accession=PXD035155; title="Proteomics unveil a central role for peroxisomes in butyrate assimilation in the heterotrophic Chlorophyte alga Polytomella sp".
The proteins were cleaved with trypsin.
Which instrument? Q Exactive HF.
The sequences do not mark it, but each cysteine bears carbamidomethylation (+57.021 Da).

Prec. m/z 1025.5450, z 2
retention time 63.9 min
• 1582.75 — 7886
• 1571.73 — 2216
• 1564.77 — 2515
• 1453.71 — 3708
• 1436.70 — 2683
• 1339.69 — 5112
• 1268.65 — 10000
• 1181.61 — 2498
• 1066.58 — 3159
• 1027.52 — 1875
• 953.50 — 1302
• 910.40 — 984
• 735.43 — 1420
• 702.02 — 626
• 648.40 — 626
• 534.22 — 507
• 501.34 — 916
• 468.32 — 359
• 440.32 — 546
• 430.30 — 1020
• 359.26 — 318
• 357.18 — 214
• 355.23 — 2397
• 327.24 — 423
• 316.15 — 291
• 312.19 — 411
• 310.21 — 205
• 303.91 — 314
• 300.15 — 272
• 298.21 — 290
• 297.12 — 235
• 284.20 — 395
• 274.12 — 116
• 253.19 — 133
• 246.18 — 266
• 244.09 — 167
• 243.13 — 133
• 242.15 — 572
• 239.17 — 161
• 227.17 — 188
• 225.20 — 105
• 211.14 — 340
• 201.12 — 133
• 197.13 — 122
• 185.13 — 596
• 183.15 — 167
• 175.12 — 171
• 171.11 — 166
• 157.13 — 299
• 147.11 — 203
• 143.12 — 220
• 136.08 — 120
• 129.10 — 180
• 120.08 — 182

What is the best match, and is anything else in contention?
1. ALLGIENASDLW(diox)SFAALVK (prob. 90%)

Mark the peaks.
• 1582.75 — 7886 [y(14)]
• 1571.73 — 2216 [?]
• 1564.77 — 2515 [y(14)-H2O]
• 1453.71 — 3708 [y(13)]
• 1436.70 — 2683 [y(13)-NH3]
• 1339.69 — 5112 [y(12)]
• 1268.65 — 10000 [y(11)]
• 1181.61 — 2498 [y(10)]
• 1066.58 — 3159 [y(9)]
• 1027.52 — 1875 [?]
• 953.50 — 1302 [y(8)]
• 910.40 — 984 [?]
• 735.43 — 1420 [y(7)]
• 702.02 — 626 [?]
• 648.40 — 626 [y(6)]
• 534.22 — 507 [SDLW(diox) internal]
• 501.34 — 916 [y(5)]
• 468.32 — 359 [b(5)]
• 440.32 — 546 [a(5)]
• 430.30 — 1020 [y(4)]
• 359.26 — 318 [y(3)]
• 357.18 — 214 [?]
• 355.23 — 2397 [b(4)]
• 327.24 — 423 [a(4)]
• 316.15 — 291 [SDL internal]
• 312.19 — 411 [?]
• 310.21 — 205 [?]
• 303.91 — 314 [?]
• 300.15 — 272 [GIE internal]
• 298.21 — 290 [b(3)]
• 297.12 — 235 [?]
• 284.20 — 395 [LLG internal]
• 274.12 — 116 [?]
• 253.19 — 133 [?]
• 246.18 — 266 [y(2)]
• 244.09 — 167 [EN internal]
• 243.13 — 133 [IE internal]
• 242.15 — 572 [?]
• 239.17 — 161 [?]
• 227.17 — 188 [LL internal]
• 225.20 — 105 [?]
• 211.14 — 340 [?]
• 201.12 — 133 [?]
• 197.13 — 122 [?]
• 185.13 — 596 [b(2)]
• 183.15 — 167 [?]
• 175.12 — 171 [?]
• 171.11 — 166 [LG internal]
• 157.13 — 299 [a(2)]
• 147.11 — 203 [y(1)]
• 143.12 — 220 [LG-CO internal]
• 136.08 — 120 [?]
• 129.10 — 180 [y(1)-H2O]
• 120.08 — 182 [imm(F)]